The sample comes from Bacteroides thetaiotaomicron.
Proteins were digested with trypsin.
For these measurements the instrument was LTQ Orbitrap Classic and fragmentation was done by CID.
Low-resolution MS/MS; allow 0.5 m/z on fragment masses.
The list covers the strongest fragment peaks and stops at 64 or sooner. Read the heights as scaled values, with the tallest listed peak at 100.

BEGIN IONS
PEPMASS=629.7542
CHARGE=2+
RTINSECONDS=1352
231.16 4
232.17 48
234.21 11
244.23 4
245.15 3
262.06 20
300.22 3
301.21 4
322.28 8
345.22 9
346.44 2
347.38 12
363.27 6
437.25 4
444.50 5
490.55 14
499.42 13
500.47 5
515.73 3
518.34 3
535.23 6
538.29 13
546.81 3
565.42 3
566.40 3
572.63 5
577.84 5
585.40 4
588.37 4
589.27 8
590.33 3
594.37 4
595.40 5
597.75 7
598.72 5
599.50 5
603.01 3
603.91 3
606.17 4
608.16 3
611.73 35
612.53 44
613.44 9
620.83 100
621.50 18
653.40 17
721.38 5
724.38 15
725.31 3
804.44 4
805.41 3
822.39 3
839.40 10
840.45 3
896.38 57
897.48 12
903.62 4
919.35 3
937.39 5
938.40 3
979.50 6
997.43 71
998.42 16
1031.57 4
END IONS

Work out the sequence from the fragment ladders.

For the precursor at m/z 629.7542 in charge state 2+, the neutral mass is 1257.494 Da.

Beginning at water plus a proton (19.018), read the y ions from the C-terminus:
y2 322.28: +303.26 = a gap, perhaps F + R, or M(+15.99) + R
y3 437.25: +114.97 = D
y4 538.29: +101.04 = T
y5 653.40: +115.11 = D
y6 724.38: +70.98 = A
y7 839.40: +115.02 = D
y8 896.38: +56.98 = G
y9 997.43: +101.05 = T
Remaining mass between the last y ion and MH+: 261.07 = a gap, perhaps F + N, or M(+15.99) + N

b ladder (N-terminus first), start = proton (1.007):
b2 262.06: +261.05 = a gap, perhaps F + N, or M(+15.99) + N
b3 363.27: +101.21 = T
b5 535.23: +171.96 = a gap, perhaps A + T, or D + G
b ion 721.38: +186.15 = a gap, perhaps W, or A + D, or E + G, or S + V
b ion 937.39: +216.01 = a gap, perhaps C + L/I, or D + T, or E + S
How far from the last b ion to MH+ minus water? 303.10 = a gap, perhaps F + R, or M(+15.99) + R

These singly charged ions give only part of the sequence: [gap 261.05]TGDADTD[gap 303.26].

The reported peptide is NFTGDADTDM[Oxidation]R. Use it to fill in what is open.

261.05 Da is NF, whose residues add up to 261.111.
303.26 Da is M[Oxidation]R, whose residues add up to 303.137.
The peptide's calculated mass is 1257.493 Da.

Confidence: 0.99
Assigned peaks: 234.21 -> a2+ | 244.23 -> b2-H2O+ | 262.06 -> b2+ | 322.28 -> y2+ | 345.22 -> b3-H2O+ | 363.27 -> b3+ | 437.25 -> y3+ | 499.42 -> y9++ | 518.34 -> b5-NH3+ | 535.23 -> b5+ | 538.29 -> y4+ | 588.37 -> b6-H2O+ | 589.27 -> b6-NH3+ | 590.33 -> b6-NH3+ isotope | 620.83 -> parent-H2O++ | 653.40 -> y5+ | 721.38 -> b7+ | 724.38 -> y6+ | 725.31 -> y6+ isotope | 804.44 -> b8-H2O+ | 839.40 -> y7+ | 840.45 -> y7+ isotope | 896.38 -> y8+ | 897.48 -> y8+ isotope | 919.35 -> b9-H2O+ | 937.39 -> b9+ | 938.40 -> b9+ isotope | 979.50 -> y9-H2O+ | 997.43 -> y9+ | 998.42 -> y9+ isotope